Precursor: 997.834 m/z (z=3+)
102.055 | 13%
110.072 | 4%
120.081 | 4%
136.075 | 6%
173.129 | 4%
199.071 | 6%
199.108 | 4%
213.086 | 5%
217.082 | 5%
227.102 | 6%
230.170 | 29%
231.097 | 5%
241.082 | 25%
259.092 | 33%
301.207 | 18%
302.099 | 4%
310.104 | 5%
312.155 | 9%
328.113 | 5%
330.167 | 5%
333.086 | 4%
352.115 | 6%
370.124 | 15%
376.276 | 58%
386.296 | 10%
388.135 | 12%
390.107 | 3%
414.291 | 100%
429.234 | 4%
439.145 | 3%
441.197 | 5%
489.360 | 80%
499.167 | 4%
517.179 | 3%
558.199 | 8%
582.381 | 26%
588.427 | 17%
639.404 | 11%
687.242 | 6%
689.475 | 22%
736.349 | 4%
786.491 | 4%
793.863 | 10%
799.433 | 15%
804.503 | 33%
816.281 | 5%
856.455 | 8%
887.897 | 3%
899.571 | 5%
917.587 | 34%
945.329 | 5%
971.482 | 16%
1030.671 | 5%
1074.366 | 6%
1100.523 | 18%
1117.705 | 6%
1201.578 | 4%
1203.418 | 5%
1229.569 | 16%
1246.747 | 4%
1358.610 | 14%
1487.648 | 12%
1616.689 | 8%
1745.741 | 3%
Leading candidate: (tmt)-AIPAGC(cam)GDEEEEEEESILDTVLK(tmt) - near certain, 99%
PTMs: a TMT 6/10/11-plex tag on the N-terminus, carbamidomethylation on C6 and a TMT 6/10/11-plex tag on K23
Chemical formula: C121[13C]8H209N27[15N]2O49S
Monoisotopic mass: 2990.4684 Da
From protein: Complexin-2 (Cplx2, P84087)
Position in protein: 100-122
Organism: Rattus norvegicus
Neutral mass: 2990.480 Da
Assigned peaks:
102.055 | 13% (imm(E))
110.072 | 4% (n/a)
120.081 | 4% (n/a)
136.075 | 6% (n/a)
173.129 | 4% (n/a)
199.071 | 6% (internal ES-H2O)
199.108 | 4% (n/a)
213.086 | 5% (n/a)
217.082 | 5% (internal ES)
227.102 | 6% (n/a)
230.170 | 29% (cleaved tag)
231.097 | 5% (internal EE-CO)
241.082 | 25% (internal EE-H2O)
259.092 | 33% (internal EE)
301.207 | 18% (b1)
302.099 | 4% (internal GDE)
310.104 | 5% (n/a)
312.155 | 9% (internal ESI-H2O)
328.113 | 5% (n/a)
330.167 | 5% (internal ESI)
333.086 | 4% (internal C(cam)GD)
352.115 | 6% (n/a)
370.124 | 15% (internal EEE-H2O)
376.276 | 58% (y1)
386.296 | 10% (a2)
388.135 | 12% (internal EEE)
390.107 | 3% (internal GC(cam)GD)
414.291 | 100% (b2)
429.234 | 4% (internal SILD)
439.145 | 3% (n/a)
441.197 | 5% (n/a)
489.360 | 80% (y2)
499.167 | 4% (n/a)
517.179 | 3% (internal EEEE)
558.199 | 8% (internal PAGC(cam)GD)
582.381 | 26% (b4)
588.427 | 17% (y3)
639.404 | 11% (b5)
687.242 | 6% (n/a)
689.475 | 22% (y4)
736.349 | 4% (n/a)
786.491 | 4% (y5-H2O)
793.863 | 10% (n/a)
799.433 | 15% (b6)
804.503 | 33% (y5)
816.281 | 5% (n/a)
856.455 | 8% (b7)
887.897 | 3% (n/a)
899.571 | 5% (y6-H2O)
917.587 | 34% (y6)
945.329 | 5% (n/a)
971.482 | 16% (b8)
1030.671 | 5% (y7)
1074.366 | 6% (n/a)
1100.523 | 18% (b9)
1117.705 | 6% (y8)
1201.578 | 4% (a10)
1203.418 | 5% (n/a)
1229.569 | 16% (b10)
1246.747 | 4% (y9)
1358.610 | 14% (b11)
1487.648 | 12% (b12)
1616.689 | 8% (b13)
1745.741 | 3% (b14)

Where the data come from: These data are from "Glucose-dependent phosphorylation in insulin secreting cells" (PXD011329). The sample was taken from Rattus norvegicus. Sample conditions: strain: INS-1E; material: cell lysate; medium: Krebs-Ringer bicarbonate HEPES buffer; extract: TiO2 phosphopeptide-enriched; multiplexed conditions: high glucose 16.7 mM and low glucose 2.5 mM at 5, 30 and 60 min. For digestion, trypsin was used. The instrument was LTQ Orbitrap Elite.